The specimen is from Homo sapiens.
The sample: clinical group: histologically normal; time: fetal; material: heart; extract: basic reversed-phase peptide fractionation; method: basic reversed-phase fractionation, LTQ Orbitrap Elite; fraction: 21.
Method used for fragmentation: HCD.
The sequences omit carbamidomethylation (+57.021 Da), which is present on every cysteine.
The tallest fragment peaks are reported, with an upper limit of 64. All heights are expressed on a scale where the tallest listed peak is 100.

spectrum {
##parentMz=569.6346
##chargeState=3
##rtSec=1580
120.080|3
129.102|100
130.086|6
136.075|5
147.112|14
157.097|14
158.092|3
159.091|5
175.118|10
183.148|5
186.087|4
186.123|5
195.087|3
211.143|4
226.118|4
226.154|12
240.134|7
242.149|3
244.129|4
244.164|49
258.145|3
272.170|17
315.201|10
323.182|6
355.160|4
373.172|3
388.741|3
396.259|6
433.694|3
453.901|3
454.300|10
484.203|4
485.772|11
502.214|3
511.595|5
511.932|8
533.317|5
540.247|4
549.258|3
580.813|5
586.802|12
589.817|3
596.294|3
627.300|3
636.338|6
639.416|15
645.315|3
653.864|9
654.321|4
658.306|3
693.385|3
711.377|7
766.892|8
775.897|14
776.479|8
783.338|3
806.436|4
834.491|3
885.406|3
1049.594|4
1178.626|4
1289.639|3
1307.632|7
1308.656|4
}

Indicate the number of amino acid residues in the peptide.
It contains 15 residues.

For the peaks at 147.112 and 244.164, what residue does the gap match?
Subtraction gives 97.052, which matches the residue mass of proline (P) (97.053).

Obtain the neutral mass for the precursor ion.
Take the m/z, subtract 1.00728, multiply what remains by 3, and you get 1705.882 Da.

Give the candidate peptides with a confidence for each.
GVEDKESWHGKPLPK (almost certain, 99%)

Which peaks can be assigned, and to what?
129.102: a2, 244.164: y2, 639.416: y6, 775.897: y13^2, 147.112: y1, 157.097: b2, 226.154: y2-18, 454.300: y4, 653.864: y11^2, 776.479: y7, 766.892: y13-18^2, 711.377: y12^2, 323.182: internal HGK, 130.086: y1-17, 396.259: internal GKPL, 183.148: internal PL-28, 186.123: internal GK, 580.813: y10-18^2, 159.091: Imm-W, 244.129: internal DK, 1049.594: y9, 1178.626: y10, 211.143: internal PL, 627.300: b11^2, 388.741: y7^2, 195.087: internal HG, 502.214: internal EDKE, 258.145: a3, 589.817: y10^2, 658.306: b6, 373.172: b7^2

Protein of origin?
Transketolase (TKT, P29401), residues 250 to 264.